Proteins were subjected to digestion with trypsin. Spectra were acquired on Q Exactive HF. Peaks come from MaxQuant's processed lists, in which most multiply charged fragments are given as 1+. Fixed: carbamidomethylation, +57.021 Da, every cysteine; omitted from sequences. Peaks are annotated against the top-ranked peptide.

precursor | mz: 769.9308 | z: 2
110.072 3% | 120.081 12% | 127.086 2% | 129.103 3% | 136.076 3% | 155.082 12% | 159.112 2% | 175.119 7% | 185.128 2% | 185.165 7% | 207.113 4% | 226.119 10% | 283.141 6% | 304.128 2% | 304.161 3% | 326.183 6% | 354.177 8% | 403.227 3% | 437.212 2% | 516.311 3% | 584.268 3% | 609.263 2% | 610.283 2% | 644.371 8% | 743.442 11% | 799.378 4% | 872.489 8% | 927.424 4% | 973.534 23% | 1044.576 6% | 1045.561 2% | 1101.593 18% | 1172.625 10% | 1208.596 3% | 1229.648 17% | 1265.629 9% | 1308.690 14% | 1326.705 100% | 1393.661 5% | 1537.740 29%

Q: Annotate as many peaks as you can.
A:
175.119 → y1 +R
304.161 → y2 +E
403.227 → y3 +V
516.311 → y4 +L
644.371 → y5 +Q
743.442 → y6 +V
872.489 → y7 +E
973.534 → y8 +T
1044.576 → y9 +A
1101.593 → y10 +G
1172.625 → y11 +A
1229.648 → y12 +G
1326.705 → y13 +P
1308.690 → y13-H2O
185.165 → a2
127.086 → internal PG-CO
155.082 → internal PG
226.119 → internal PGA
283.141 → internal PGAG
354.177 → internal PGAGA

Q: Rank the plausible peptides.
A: LVPGAGATEVQLVER
Confidence: confident

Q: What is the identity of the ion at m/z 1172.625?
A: The annotation at m/z 1172.625 is y11, which stands for the last 11 residues (AGATEVQLVER), charge 1+.

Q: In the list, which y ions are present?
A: y1, y2, y3, y4, y5, y6, y7, y8, y9, y10, y11, y12 and y13.

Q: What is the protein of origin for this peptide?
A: T-complex protein 1 subunit theta (SMACR_01988, A0A8S8ZQT0), residues 408 to 422.